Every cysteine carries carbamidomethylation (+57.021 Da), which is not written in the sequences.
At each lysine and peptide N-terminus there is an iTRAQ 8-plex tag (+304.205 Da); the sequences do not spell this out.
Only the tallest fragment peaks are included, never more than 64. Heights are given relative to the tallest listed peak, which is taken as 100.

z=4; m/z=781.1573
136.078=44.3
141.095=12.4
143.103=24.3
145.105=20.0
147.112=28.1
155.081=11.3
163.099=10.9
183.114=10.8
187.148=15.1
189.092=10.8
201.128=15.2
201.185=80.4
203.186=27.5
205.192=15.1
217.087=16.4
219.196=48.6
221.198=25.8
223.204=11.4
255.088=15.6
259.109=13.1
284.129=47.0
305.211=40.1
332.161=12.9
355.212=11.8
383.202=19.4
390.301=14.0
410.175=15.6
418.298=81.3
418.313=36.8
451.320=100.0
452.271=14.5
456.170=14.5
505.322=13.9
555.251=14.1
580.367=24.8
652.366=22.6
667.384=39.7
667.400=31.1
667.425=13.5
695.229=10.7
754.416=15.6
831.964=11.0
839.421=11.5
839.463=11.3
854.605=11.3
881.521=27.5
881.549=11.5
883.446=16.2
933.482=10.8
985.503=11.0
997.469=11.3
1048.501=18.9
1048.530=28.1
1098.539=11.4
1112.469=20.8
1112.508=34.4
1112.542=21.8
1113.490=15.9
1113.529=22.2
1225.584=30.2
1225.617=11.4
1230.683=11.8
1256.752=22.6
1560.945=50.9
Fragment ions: Imm-Y at 136.078, whole tag at 305.211, a1 at 390.301, b1 at 418.298, y1 at 451.320, b2 at 505.322, y2 at 580.367, b3 at 652.366, y3 at 667.400, y5 at 881.521, b6-CH4SO at 933.482, b6 at 997.469, b7 at 1112.508, b8 at 1225.584, y8 at 1230.683
Likeliest peptide: ISM(ox)SEEDLLNGPGEVYSVTLSEK
Posterior probability: 0.99
Other possibilities: nothing close
Mods: oxidation on M3; Chemical formula: C121[13C]14H221N31[15N]2O48S; Calculated mass: 3120.5998 Da; Precursor mass error: +0.1 ppm; Share of listed intensity explained: 34%; Bonds covered: 11 of 22; Measured neutral mass: 3120.600 Da

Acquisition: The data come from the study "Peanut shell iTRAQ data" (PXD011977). The sample derives from Arachis hypogaea. Sample conditions: run type: fraction series; material: shell; extract: high-pH reversed-phase peptide fraction; itraq channels: mixed treatment conditions. Proteins were digested with trypsin. Analysis was carried out on TripleTOF 5600.